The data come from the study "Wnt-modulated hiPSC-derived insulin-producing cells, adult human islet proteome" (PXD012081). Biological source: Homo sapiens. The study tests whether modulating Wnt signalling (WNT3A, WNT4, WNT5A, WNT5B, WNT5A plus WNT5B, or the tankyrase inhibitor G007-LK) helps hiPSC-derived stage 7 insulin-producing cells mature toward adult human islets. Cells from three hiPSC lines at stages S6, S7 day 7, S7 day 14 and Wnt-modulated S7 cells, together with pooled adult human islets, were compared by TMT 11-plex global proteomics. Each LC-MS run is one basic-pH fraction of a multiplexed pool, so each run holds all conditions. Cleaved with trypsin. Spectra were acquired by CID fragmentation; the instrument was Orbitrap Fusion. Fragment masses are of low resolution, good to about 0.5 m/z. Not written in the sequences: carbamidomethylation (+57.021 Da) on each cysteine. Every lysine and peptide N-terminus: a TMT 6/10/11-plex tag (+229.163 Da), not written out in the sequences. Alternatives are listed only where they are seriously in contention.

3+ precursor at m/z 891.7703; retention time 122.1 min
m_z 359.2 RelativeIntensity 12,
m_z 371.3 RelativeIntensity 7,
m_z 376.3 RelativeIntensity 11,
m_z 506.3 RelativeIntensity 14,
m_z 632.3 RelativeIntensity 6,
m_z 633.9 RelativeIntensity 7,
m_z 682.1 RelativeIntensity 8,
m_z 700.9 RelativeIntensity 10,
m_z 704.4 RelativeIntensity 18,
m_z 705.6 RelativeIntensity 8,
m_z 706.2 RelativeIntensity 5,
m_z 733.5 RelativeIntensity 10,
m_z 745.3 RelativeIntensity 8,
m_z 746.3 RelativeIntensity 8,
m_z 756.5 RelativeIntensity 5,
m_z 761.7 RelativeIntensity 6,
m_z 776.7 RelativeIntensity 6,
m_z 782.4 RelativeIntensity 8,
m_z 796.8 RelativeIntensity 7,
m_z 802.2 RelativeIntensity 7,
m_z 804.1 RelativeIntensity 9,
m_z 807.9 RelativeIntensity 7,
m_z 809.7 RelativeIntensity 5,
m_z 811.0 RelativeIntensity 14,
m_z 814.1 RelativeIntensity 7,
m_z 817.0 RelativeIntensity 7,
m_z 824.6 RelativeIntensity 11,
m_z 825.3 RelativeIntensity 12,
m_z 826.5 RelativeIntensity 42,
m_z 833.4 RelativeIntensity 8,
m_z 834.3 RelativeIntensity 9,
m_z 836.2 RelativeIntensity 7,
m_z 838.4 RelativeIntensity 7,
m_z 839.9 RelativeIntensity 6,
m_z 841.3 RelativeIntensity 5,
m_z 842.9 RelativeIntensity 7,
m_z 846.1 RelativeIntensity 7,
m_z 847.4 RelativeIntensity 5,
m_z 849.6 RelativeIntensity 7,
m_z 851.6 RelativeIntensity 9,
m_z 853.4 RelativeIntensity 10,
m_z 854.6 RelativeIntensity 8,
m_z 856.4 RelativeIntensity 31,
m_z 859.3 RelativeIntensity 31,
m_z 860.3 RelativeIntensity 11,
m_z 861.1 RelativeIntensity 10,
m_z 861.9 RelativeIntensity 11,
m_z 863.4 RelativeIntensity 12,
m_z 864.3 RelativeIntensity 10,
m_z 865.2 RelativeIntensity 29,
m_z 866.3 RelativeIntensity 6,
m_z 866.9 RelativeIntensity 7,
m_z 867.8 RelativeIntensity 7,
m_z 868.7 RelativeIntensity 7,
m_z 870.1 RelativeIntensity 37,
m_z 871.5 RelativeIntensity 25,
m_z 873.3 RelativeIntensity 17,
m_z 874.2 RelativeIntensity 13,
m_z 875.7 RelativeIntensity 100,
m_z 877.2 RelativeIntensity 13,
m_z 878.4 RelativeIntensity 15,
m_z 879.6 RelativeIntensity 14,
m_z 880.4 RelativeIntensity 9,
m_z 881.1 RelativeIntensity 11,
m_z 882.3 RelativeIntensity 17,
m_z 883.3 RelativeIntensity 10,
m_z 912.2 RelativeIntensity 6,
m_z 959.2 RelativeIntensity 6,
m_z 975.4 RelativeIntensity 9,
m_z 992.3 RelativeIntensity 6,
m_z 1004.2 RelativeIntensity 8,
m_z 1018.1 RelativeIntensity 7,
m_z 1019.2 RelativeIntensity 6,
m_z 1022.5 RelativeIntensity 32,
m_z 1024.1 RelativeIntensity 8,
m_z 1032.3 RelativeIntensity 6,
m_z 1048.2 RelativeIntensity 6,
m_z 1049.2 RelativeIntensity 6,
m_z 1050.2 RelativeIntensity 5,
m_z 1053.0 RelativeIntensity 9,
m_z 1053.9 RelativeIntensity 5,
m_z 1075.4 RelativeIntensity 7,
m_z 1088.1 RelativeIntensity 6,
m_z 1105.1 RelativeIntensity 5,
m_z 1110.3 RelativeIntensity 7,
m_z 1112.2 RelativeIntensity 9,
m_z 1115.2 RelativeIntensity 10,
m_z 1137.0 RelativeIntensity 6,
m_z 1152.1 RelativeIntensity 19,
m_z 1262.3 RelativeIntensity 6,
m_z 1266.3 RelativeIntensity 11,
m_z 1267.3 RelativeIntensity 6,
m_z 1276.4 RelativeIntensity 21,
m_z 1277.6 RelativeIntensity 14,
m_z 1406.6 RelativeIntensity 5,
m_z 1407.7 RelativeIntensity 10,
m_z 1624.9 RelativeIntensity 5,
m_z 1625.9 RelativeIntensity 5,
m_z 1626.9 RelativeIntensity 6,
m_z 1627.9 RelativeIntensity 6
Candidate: DSPSSTAFPFPEAGPGEEAAGAPVR [highly likely]
Mods: only the fixed ones; Chemical formula: C115[13C]4H178N29[15N]O40; Mass error: -1.1 ppm; Backbone bonds with an ion: 9 of 24; Source protein: Formin-2 (FMN2, Q9NZ56); Observed mass: 2672.289 Da
Fragment ions:
875.7 b7
826.5 y17(2+)
1022.5 b8
859.3 b15(2+)
1152.1 b22(2+)
704.4 y15(2+)
811.0 b14(2+)
1407.7 y15
1053.0 b19(2+)
782.4 b13(2+)
371.3 y3
1088.1 b20(2+)